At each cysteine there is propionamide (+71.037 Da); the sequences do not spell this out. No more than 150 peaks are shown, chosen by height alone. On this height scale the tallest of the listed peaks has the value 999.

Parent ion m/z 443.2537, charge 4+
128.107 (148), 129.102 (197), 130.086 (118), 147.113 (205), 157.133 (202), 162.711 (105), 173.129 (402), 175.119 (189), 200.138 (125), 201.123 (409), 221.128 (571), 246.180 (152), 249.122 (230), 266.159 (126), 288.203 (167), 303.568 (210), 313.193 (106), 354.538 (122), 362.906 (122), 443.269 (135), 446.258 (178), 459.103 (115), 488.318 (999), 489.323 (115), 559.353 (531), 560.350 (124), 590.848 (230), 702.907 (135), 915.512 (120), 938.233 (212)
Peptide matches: {"VTFEIHKENLASILR": 0.99}
Modifications: none | Chemical formula: C80H132N22O23 | Precursor error: +1.2 ppm | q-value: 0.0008 | Source protein: Lipopolysaccharide-responsive and beige-like anchor protein (LRBA, A0A3Q1MGD3) | Protein positions: 924-938
Peak assignments: 175.119: y1, 288.203: y2, 488.318: y4, 559.353: y5, 590.848: y10++, 201.123: b2, 702.907: y12-H2O++, 173.129: a2, 221.128: int(TF-CO), 249.122: int(TF), 266.159: int(HK), 489.323: y4 iso1

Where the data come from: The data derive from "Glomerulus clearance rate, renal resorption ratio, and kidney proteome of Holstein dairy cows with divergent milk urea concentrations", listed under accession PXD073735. The material is from Bos taurus. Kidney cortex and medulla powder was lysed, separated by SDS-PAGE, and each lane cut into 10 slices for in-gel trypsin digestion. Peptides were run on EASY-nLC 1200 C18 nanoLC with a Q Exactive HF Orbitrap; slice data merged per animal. The sample: strain: German Holstein; material: kidney cortex and medulla; medium: total mixed ration, 15% crude protein. Proteolysis: trypsin. The experiment used Q Exactive HF as its mass spectrometer.